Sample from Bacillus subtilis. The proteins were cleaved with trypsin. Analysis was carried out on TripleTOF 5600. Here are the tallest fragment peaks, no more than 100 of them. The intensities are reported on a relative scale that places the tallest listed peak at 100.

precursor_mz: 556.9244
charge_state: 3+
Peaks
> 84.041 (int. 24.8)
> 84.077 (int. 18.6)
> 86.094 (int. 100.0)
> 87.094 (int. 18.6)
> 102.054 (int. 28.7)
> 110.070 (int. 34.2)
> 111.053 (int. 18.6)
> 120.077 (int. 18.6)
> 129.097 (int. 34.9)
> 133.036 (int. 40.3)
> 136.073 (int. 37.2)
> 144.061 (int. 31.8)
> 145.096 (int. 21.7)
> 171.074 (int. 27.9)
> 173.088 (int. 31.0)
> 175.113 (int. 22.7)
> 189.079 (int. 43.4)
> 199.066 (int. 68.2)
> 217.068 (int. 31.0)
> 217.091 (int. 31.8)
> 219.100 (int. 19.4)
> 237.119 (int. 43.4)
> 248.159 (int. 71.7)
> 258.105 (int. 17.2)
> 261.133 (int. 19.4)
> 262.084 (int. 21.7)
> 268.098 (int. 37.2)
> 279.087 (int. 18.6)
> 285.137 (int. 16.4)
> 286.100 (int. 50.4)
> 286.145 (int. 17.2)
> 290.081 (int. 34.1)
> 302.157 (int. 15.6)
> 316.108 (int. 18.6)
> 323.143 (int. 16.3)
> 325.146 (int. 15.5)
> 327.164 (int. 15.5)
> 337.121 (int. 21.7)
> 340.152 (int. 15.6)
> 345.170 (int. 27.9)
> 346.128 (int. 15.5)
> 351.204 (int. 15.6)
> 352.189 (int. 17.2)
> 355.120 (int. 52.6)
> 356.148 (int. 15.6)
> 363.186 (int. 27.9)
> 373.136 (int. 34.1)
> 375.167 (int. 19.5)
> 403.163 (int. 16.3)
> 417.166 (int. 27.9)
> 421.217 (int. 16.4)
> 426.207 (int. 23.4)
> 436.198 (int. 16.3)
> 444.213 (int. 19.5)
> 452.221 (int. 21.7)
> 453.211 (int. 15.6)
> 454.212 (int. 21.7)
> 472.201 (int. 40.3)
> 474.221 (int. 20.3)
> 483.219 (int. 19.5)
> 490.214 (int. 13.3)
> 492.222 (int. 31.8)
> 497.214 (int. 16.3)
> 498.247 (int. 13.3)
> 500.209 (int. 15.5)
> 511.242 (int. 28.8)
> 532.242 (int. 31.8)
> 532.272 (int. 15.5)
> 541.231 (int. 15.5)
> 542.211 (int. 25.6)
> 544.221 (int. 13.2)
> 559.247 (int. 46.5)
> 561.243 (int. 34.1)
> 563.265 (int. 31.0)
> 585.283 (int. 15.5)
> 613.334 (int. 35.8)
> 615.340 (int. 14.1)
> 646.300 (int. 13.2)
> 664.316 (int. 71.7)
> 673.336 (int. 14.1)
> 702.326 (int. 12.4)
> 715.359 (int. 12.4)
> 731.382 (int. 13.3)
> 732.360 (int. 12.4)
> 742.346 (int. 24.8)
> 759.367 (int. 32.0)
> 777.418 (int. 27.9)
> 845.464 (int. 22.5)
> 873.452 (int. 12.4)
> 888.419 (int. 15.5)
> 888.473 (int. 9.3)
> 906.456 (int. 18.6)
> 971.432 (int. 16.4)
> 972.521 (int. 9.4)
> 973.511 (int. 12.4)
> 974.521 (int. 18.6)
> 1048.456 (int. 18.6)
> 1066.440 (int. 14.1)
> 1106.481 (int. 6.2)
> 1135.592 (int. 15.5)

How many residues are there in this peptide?
Peptide length = 15 residues.

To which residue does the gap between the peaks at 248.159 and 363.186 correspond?
Gap: 115.027 | Match: aspartate (D) | Residue mass: 115.027

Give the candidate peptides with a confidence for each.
{"DTSSVLC[Carbamidomethyl]ELTAEDTK": "99%"}

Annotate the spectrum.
{"imm. L/I": 86.094, "imm. E": 102.054, "y2+": 248.159, "b3-H2O+": 286.100, "y3+": 363.186, "b4-H2O+": 373.136, "int(LC[Carbamidomethyl]E)": 403.163, "b5-H2O+": 472.201, "y4-H2O+": 474.221, "b5+": 490.214, "y4+": 492.222, "y5+": 563.265, "b6-H2O+": 585.283, "y6-H2O+": 646.300, "y6+": 664.316, "y8-H2O+": 888.419, "y8+": 906.456, "y9-H2O+": 1048.456, "b10+": 1106.481}